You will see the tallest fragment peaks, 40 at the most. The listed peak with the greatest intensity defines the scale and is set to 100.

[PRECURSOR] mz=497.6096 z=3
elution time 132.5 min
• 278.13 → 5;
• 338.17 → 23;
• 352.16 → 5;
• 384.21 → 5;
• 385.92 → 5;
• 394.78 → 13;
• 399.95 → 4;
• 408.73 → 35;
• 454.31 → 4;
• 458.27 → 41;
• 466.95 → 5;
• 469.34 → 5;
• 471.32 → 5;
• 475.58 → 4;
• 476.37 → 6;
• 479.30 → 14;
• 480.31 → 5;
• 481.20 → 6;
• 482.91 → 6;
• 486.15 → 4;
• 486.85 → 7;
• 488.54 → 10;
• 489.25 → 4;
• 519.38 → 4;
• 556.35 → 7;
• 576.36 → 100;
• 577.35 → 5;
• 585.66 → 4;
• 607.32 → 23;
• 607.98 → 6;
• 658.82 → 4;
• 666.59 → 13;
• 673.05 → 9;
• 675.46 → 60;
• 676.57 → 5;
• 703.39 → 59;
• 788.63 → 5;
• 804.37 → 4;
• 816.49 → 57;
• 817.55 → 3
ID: (carb)-DRAIGFLVGQIMK
Assignment confidence: 85%
PTMs: carbamylation on the N-terminus
Formula: C66H111N19O18S
Monoisotopic mass: 1489.8075 Da
Error: -0.4 ppm
Bond coverage: 7 of 12
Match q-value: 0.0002
Measured neutral mass: 1489.807 Da
Residues the ladder does not order: D1-G5, Q10-I11
Ions assigned: 278.13 -> y2, 519.38 -> y4, 576.36 -> y5, 675.46 -> y6, 338.17 -> y6(2+), 788.63 -> y7, 394.78 -> y7(2+), 556.35 -> b5, 703.39 -> b6, 816.49 -> b7, 408.73 -> b7(2+), 458.27 -> b8(2+), 486.85 -> b9(2+), 607.32 -> b11(2+), 673.05 -> b12(2+), 488.54 -> y9-NH3(2+), 471.32 -> a4, 577.35 -> y5 13C, 676.57 -> y6 13C, 817.55 -> b7 13C

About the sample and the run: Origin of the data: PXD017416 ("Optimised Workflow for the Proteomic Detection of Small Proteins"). The analysed material came from Bacillus subtilis subsp. subtilis str. 168. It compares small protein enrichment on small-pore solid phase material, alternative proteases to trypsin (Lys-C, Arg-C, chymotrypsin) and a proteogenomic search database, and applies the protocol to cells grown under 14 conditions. Sample details: strain: 168 trp+; material: cells; extract: Lys-C digest; method: LTQ Orbitrap Elite, CID. Proteins were digested with trypsin. The spectra were recorded with CID fragmentation. Fragments were measured at unit resolution, so match them within 0.5 m/z.